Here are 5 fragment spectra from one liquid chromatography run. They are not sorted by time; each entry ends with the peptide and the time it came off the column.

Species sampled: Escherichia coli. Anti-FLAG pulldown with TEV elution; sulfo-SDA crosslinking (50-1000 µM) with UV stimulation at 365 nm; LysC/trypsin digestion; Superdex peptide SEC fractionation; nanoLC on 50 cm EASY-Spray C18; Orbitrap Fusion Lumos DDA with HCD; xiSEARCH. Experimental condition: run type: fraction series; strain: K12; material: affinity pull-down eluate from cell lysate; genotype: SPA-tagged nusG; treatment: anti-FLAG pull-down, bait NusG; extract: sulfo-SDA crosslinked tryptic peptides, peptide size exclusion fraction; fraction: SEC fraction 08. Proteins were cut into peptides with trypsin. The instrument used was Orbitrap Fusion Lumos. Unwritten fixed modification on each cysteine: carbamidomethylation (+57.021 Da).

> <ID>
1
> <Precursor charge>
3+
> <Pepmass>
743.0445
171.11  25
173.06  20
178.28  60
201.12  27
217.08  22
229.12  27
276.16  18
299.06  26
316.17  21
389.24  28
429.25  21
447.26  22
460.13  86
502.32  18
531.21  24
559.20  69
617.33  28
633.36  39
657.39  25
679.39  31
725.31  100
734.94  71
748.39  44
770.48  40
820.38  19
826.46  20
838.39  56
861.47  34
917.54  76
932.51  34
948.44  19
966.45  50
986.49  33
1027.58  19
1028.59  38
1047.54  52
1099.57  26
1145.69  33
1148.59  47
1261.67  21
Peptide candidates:
1. TPPGAGDEIQLTDAIDMLIEK	99%
Peak annotations: [(276.16, "y(2)"), (389.24, "y(3)"), (502.32, "y(4)"), (633.36, "y(5)"), (748.39, "y(6)"), (861.47, "y(7)"), (932.51, "y(8)"), (1047.54, "y(9)"), (1148.59, "y(10)"), (1261.67, "y(11)"), (725.31, "b(8)"), (838.39, "b(9)"), (966.45, "b(10)"), (820.38, "b(9)-H2O"), (948.44, "b(10)-H2O"), (171.11, "a(2)"), (173.06, "int. GD"), (201.12, "int. ID-CO"), (217.08, "int. TD"), (229.12, "int. ID")]
RT: 83.0 min

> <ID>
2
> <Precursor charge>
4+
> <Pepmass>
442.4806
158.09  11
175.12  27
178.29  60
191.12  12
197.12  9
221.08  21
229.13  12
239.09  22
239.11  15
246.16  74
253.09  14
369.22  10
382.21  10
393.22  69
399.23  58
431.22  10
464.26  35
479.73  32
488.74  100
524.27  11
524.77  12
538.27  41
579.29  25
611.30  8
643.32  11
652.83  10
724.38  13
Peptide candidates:
1. HTIQMLHDVLDAFAR	99%
Peak annotations: [(175.12, "y(1)"), (246.16, "y(2)"), (393.22, "y(3)"), (197.12, "y(3)++"), (464.26, "y(4)"), (579.29, "y(5)"), (239.11, "b(2)"), (611.30, "b(5)"), (724.38, "b(6)"), (431.22, "b(7)++"), (488.74, "b(8)++"), (538.27, "b(9)++"), (158.09, "y(1)-NH3"), (229.13, "y(2)-NH3"), (479.73, "b(8)-H2O++"), (643.32, "b(11)-H2O++"), (253.09, "int. HD")]
RT: 53.2 min

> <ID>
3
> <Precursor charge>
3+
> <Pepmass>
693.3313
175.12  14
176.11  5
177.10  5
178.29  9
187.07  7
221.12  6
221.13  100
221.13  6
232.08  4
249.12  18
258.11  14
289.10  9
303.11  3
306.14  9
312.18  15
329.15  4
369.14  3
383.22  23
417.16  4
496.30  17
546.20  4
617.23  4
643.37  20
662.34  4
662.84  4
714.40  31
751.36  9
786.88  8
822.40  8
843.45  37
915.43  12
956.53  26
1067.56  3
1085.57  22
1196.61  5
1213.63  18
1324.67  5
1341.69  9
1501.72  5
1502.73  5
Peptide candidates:
1. TFGEAACQQELEAFLAHR	99%
Peak annotations: [(175.12, "y(1)"), (312.18, "y(2)"), (383.22, "y(3)"), (496.30, "y(4)"), (643.37, "y(5)"), (714.40, "y(6)"), (843.45, "y(7)"), (956.53, "y(8)"), (1085.57, "y(9)"), (1213.63, "y(10)"), (1341.69, "y(11)"), (1501.72, "y(12)"), (751.36, "y(12)++"), (786.88, "y(13)++"), (822.40, "y(14)++"), (915.43, "y(16)++"), (249.12, "b(2)"), (306.14, "b(3)"), (1067.56, "y(9)-H2O"), (1196.61, "y(10)-NH3"), (1324.67, "y(11)-NH3"), (662.34, "y(11)-H2O++"), (662.84, "y(11)-NH3++"), (221.13, "a(2)"), (187.07, "int. GE"), (232.08, "int. AC"), (258.11, "int. QE"), (289.10, "int. CQ"), (303.11, "int. AAC"), (329.15, "int. GEAA"), (417.16, "int. CQQ"), (546.20, "int. CQQE"), (1502.73, "y(12) 13C")]
RT: 53.1 min

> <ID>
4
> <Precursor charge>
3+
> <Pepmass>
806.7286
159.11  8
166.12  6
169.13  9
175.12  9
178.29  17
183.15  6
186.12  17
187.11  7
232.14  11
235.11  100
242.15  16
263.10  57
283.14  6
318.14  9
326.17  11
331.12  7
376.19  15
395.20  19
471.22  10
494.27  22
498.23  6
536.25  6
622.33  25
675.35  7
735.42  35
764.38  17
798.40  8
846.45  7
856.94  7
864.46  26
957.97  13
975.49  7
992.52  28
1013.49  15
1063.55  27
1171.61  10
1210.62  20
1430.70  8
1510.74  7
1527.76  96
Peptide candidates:
1. DFLQSDGKPGYFAQELQVYGR	99%
Peak annotations: [(175.12, "y(1)"), (232.14, "y(2)"), (395.20, "y(3)"), (494.27, "y(4)"), (622.33, "y(5)"), (735.42, "y(6)"), (864.46, "y(7)"), (992.52, "y(8)"), (1063.55, "y(9)"), (1210.62, "y(10)"), (1430.70, "y(12)"), (1527.76, "y(13)"), (764.38, "y(13)++"), (856.94, "y(15)++"), (957.97, "y(17)++"), (263.10, "b(2)"), (376.19, "b(3)"), (846.45, "y(7)-H2O"), (975.49, "y(8)-NH3"), (1510.74, "y(13)-NH3"), (1013.49, "y(18)-NH3++"), (235.11, "a(2)"), (186.12, "int. GK"), (242.15, "int. LQ"), (318.14, "int. PGY"), (331.12, "int. QSD"), (536.25, "int. PGYFA")]
RT: 57.5 min

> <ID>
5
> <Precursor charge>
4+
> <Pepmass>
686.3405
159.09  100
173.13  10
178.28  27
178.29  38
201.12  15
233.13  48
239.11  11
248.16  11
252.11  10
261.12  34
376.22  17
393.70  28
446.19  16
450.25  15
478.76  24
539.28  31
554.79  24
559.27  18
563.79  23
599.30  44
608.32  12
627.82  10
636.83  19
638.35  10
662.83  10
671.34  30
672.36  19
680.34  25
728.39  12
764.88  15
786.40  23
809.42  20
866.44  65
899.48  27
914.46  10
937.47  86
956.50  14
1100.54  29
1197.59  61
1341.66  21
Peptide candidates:
1. NHGHIINIGSTAGSWPYAGGNVYGATK	99%
Peak annotations: [(248.16, "y(2)"), (376.22, "y(4)"), (539.28, "y(5)"), (638.35, "y(6)"), (809.42, "y(8)"), (866.44, "y(9)"), (937.47, "y(10)"), (1100.54, "y(11)"), (1197.59, "y(12)"), (599.30, "y(12)++"), (252.11, "b(2)"), (446.19, "b(4)"), (559.27, "b(5)"), (672.36, "b(6)"), (786.40, "b(7)"), (393.70, "b(7)++"), (899.48, "b(8)"), (450.25, "b(8)++"), (956.50, "b(9)"), (478.76, "b(9)++"), (608.32, "b(12)++"), (636.83, "b(13)++"), (680.34, "b(14)++"), (563.79, "b(11)-H2O++"), (627.82, "b(13)-H2O++"), (1341.66, "b(14)-H2O"), (671.34, "b(14)-H2O++"), (233.13, "int. PY-CO"), (261.12, "int. PY"), (159.09, "imm W")]
RT: 35.9 min